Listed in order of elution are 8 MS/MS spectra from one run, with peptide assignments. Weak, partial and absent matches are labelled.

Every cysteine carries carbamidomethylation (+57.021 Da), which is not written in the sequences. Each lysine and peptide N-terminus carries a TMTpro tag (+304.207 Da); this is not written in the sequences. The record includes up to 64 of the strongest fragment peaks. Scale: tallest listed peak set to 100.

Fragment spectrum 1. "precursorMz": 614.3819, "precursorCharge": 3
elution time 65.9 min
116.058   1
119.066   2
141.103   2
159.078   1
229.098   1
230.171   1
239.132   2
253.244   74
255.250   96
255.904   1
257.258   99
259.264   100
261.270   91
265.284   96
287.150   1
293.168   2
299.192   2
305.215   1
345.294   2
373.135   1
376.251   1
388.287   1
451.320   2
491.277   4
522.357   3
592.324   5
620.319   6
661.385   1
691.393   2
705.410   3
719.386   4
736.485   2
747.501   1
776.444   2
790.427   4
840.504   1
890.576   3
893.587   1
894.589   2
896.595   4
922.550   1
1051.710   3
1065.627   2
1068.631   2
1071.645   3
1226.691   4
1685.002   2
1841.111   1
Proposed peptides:
1. ADEVAPAKK | 0.90
Peak labels:
116.058   1 [n/a]
119.066   2 [n/a]
141.103   2 [n/a]
159.078   1 [n/a]
229.098   1 [n/a]
230.171   1 [n/a]
239.132   2 [n/a]
253.244   74 [n/a]
255.250   96 [n/a]
255.904   1 [n/a]
257.258   99 [n/a]
259.264   100 [n/a]
261.270   91 [n/a]
265.284   96 [n/a]
287.150   1 [n/a]
293.168   2 [n/a]
299.192   2 [n/a]
305.215   1 [whole tag]
345.294   2 [n/a]
373.135   1 [n/a]
376.251   1 [b1+]
388.287   1 [n/a]
451.320   2 [y1+]
491.277   4 [b2+]
522.357   3 [n/a]
592.324   5 [a3+]
620.319   6 [b3+]
661.385   1 [n/a]
691.393   2 [a4+]
705.410   3 [n/a]
719.386   4 [b4+]
736.485   2 [n/a]
747.501   1 [n/a]
776.444   2 [n/a]
790.427   4 [b5+]
840.504   1 [n/a]
890.576   3 [n/a]
893.587   1 [n/a]
894.589   2 [n/a]
896.595   4 [n/a]
922.550   1 [n/a]
1051.710   3 [y4+]
1065.627   2 [n/a]
1068.631   2 [n/a]
1071.645   3 [n/a]
1226.691   4 [n/a]
1685.002   2 [n/a]
1841.111   1 [n/a]

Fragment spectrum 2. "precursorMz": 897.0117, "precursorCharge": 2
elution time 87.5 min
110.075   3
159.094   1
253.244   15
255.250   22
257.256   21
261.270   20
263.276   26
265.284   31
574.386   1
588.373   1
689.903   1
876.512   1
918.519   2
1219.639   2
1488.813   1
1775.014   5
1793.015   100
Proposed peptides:
1. IGVTQDTWHK | 0.90
Peak labels:
110.075   3 [n/a]
159.094   1 [immonium W]
253.244   15 [n/a]
255.250   22 [n/a]
257.256   21 [n/a]
261.270   20 [n/a]
263.276   26 [n/a]
265.284   31 [n/a]
574.386   1 [b3+]
588.373   1 [y2+]
689.903   1 [n/a]
876.512   1 [n/a]
918.519   2 [b6+]
1219.639   2 [y7+]
1488.813   1 [n/a]
1775.014   5 [n/a]
1793.015   100 [precursor+]

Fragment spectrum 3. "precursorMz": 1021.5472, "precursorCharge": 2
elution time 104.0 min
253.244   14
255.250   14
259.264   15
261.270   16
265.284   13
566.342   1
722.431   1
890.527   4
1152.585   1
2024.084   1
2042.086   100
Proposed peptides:
1. ELCQSVMPAGVDK | 0.90
Peak labels:
253.244   14 [n/a]
255.250   14 [n/a]
259.264   15 [n/a]
261.270   16 [n/a]
265.284   13 [n/a]
566.342   1 [y2+]
722.431   1 [y4+]
890.527   4 [y6+]
1152.585   1 [b7+]
2024.084   1 [n/a]
2042.086   100 [precursor+]

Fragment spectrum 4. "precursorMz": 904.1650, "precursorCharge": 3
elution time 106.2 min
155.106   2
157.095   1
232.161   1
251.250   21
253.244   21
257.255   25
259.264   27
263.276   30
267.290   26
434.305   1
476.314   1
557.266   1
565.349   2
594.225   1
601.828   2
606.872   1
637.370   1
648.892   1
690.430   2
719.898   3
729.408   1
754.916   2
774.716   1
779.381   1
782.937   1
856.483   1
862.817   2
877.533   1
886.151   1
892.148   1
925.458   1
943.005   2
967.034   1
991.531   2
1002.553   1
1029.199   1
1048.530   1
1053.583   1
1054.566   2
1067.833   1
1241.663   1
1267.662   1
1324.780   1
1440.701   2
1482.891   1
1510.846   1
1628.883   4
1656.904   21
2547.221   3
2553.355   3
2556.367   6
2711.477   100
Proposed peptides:
1. KQLGCQDAFPEVYDK | 0.60
Peak labels:
155.106   2 [n/a]
157.095   1 [n/a]
232.161   1 [n/a]
251.250   21 [n/a]
253.244   21 [n/a]
257.255   25 [n/a]
259.264   27 [n/a]
263.276   30 [n/a]
267.290   26 [n/a]
434.305   1 [n/a]
476.314   1 [n/a]
557.266   1 [n/a]
565.349   2 [n/a]
594.225   1 [n/a]
601.828   2 [n/a]
606.872   1 [n/a]
637.370   1 [n/a]
648.892   1 [n/a]
690.430   2 [n/a]
719.898   3 [b7++]
729.408   1 [y3+]
754.916   2 [n/a]
774.716   1 [n/a]
779.381   1 [n/a]
782.937   1 [n/a]
856.483   1 [n/a]
862.817   2 [n/a]
877.533   1 [n/a]
886.151   1 [n/a]
892.148   1 [n/a]
925.458   1 [n/a]
943.005   2 [n/a]
967.034   1 [n/a]
991.531   2 [b12++]
1002.553   1 [n/a]
1029.199   1 [n/a]
1048.530   1 [n/a]
1053.583   1 [n/a]
1054.566   2 [y6+]
1067.833   1 [n/a]
1241.663   1 [n/a]
1267.662   1 [n/a]
1324.780   1 [n/a]
1440.701   2 [n/a]
1482.891   1 [n/a]
1510.846   1 [n/a]
1628.883   4 [n/a]
1656.904   21 [b9+]
2547.221   3 [n/a]
2553.355   3 [n/a]
2556.367   6 [n/a]
2711.477   100 [n/a]

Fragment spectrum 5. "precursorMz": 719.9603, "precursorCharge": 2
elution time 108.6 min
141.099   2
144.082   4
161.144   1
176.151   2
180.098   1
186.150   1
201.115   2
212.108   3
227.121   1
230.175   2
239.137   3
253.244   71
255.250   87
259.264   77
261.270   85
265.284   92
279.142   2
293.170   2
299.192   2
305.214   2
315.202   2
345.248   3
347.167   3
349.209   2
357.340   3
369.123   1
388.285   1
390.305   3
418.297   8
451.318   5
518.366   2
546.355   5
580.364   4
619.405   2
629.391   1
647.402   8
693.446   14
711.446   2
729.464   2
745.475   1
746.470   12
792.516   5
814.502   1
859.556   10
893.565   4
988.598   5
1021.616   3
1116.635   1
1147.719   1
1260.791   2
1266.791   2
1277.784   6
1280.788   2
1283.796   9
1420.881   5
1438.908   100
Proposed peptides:
1. LQTVLEK | 0.90
Peak labels:
141.099   2 [n/a]
144.082   4 [n/a]
161.144   1 [n/a]
176.151   2 [n/a]
180.098   1 [n/a]
186.150   1 [n/a]
201.115   2 [n/a]
212.108   3 [n/a]
227.121   1 [n/a]
230.175   2 [n/a]
239.137   3 [n/a]
253.244   71 [n/a]
255.250   87 [n/a]
259.264   77 [n/a]
261.270   85 [n/a]
265.284   92 [n/a]
279.142   2 [n/a]
293.170   2 [n/a]
299.192   2 [n/a]
305.214   2 [whole tag]
315.202   2 [n/a]
345.248   3 [n/a]
347.167   3 [n/a]
349.209   2 [n/a]
357.340   3 [n/a]
369.123   1 [n/a]
388.285   1 [n/a]
390.305   3 [a1+]
418.297   8 [b1+]
451.318   5 [y1+]
518.366   2 [a2+]
546.355   5 [b2+]
580.364   4 [y2+]
619.405   2 [a3+]
629.391   1 [b3-H2O+]
647.402   8 [b3+]
693.446   14 [y3+]
711.446   2 [precursor-NH3++]
729.464   2 [n/a]
745.475   1 [n/a]
746.470   12 [b4+]
792.516   5 [y4+]
814.502   1 [n/a]
859.556   10 [b5+]
893.565   4 [y5+]
988.598   5 [b6+]
1021.616   3 [y6+]
1116.635   1 [n/a]
1147.719   1 [n/a]
1260.791   2 [n/a]
1266.791   2 [n/a]
1277.784   6 [n/a]
1280.788   2 [n/a]
1283.796   9 [n/a]
1420.881   5 [n/a]
1438.908   100 [precursor+]

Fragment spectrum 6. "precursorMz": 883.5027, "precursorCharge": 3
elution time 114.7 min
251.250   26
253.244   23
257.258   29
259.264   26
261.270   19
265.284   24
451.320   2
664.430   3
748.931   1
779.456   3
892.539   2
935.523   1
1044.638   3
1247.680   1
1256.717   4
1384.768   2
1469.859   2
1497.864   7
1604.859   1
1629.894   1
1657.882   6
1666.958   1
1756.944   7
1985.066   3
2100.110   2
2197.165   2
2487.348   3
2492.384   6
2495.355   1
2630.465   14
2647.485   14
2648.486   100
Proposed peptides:
1. GKYSPDQLCVLDNVK | 0.90
Peak labels:
251.250   26 [n/a]
253.244   23 [n/a]
257.258   29 [n/a]
259.264   26 [n/a]
261.270   19 [n/a]
265.284   24 [n/a]
451.320   2 [y1+]
664.430   3 [y3+]
748.931   1 [n/a]
779.456   3 [y4+]
892.539   2 [y5+]
935.523   1 [b11++]
1044.638   3 [b4+]
1247.680   1 [n/a]
1256.717   4 [b6+]
1384.768   2 [b7+]
1469.859   2 [a8+]
1497.864   7 [b8+]
1604.859   1 [y11+]
1629.894   1 [a9+]
1657.882   6 [b9+]
1666.958   1 [n/a]
1756.944   7 [b10+]
1985.066   3 [b12+]
2100.110   2 [n/a]
2197.165   2 [n/a]
2487.348   3 [n/a]
2492.384   6 [n/a]
2495.355   1 [n/a]
2630.465   14 [n/a]
2647.485   14 [n/a]
2648.486   100 [precursor+]

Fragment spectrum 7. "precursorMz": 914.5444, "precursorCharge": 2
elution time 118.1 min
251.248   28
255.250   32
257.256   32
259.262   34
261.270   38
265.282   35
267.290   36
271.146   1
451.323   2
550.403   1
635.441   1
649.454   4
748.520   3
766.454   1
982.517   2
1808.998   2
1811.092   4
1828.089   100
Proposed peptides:
1. GVQVNYDLALK | 0.90
Peak labels:
251.248   28 [n/a]
255.250   32 [n/a]
257.256   32 [n/a]
259.262   34 [n/a]
261.270   38 [n/a]
265.282   35 [n/a]
267.290   36 [n/a]
271.146   1 [n/a]
451.323   2 [y1+]
550.403   1 [n/a]
635.441   1 [y3+]
649.454   4 [n/a]
748.520   3 [y4+]
766.454   1 [n/a]
982.517   2 [n/a]
1808.998   2 [n/a]
1811.092   4 [n/a]
1828.089   100 [precursor+]

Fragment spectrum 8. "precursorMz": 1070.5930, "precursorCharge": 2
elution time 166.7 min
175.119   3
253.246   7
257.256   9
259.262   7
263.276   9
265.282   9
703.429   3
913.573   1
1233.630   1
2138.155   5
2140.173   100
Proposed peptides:
1. DLGLPIPNQWLEVADR | 0.60
Peak labels:
175.119   3 [y1+]
253.246   7 [n/a]
257.256   9 [n/a]
259.262   7 [n/a]
263.276   9 [n/a]
265.282   9 [n/a]
703.429   3 [b4+]
913.573   1 [b6+]
1233.630   1 [n/a]
2138.155   5 [n/a]
2140.173   100 [precursor+]

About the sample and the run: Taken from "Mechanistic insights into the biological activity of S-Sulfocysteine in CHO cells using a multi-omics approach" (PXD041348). The sample analysed here came from Cricetulus griseus. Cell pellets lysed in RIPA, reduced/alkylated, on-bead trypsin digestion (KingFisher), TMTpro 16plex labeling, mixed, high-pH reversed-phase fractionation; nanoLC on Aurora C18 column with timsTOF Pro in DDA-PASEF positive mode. Sample conditions: run type: fraction series; strain: CHO-K1 GS; material: cells; extract: tryptic peptides, high pH reversed-phase fraction; fraction: fraction 3. Enzymatic digestion was performed using trypsin. The mass spectrometer was timsTOF Pro.